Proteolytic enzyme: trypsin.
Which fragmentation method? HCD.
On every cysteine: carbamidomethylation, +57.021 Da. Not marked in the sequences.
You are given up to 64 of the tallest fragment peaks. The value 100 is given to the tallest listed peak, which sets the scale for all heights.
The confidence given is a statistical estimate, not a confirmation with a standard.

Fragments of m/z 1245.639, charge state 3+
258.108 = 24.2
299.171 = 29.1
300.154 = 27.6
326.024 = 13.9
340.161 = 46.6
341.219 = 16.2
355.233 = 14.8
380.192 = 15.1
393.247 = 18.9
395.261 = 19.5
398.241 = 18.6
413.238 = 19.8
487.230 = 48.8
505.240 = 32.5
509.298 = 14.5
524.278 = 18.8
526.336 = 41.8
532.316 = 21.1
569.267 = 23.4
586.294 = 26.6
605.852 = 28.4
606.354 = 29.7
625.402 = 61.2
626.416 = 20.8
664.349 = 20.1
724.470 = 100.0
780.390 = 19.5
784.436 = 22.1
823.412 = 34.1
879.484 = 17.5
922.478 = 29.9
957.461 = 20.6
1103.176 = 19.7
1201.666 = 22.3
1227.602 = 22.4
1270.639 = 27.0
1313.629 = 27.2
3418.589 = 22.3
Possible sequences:
1. KGQLVVVPQNFVVAEQAGEEEGLEYVVFK[+43.0058]TNDR, 0.25
2. something unlisted, 0.75
Measured neutral mass: 3733.895 Da
What each peak is:
258.108 = 24.2 int. EQ
299.171 = 29.1 int. GQL
300.154 = 27.6 int. VAE
326.024 = 13.9 ?
340.161 = 46.6 int. PQN
341.219 = 16.2 int. QLV
355.233 = 14.8 ?
380.192 = 15.1 ?
393.247 = 18.9 ?
395.261 = 19.5 ?
398.241 = 18.6 int. GQLV
413.238 = 19.8 ?
487.230 = 48.8 y4-H2O
505.240 = 32.5 y4
509.298 = 14.5 b5-NH3
524.278 = 18.8 ?
526.336 = 41.8 b5
532.316 = 21.1 b10^2
569.267 = 23.4 ?
586.294 = 26.6 ?
605.852 = 28.4 b11^2
606.354 = 29.7 b11^2 isotope
625.402 = 61.2 b6
626.416 = 20.8 ?
664.349 = 20.1 ?
724.470 = 100.0 b7
780.390 = 19.5 ?
784.436 = 22.1 ?
823.412 = 34.1 y6
879.484 = 17.5 ?
922.478 = 29.9 y7
957.461 = 20.6 ?
1103.176 = 19.7 ?
1201.666 = 22.3 ?
1227.602 = 22.4 ?
1270.639 = 27.0 ?
1313.629 = 27.2 y10
3418.589 = 22.3 ?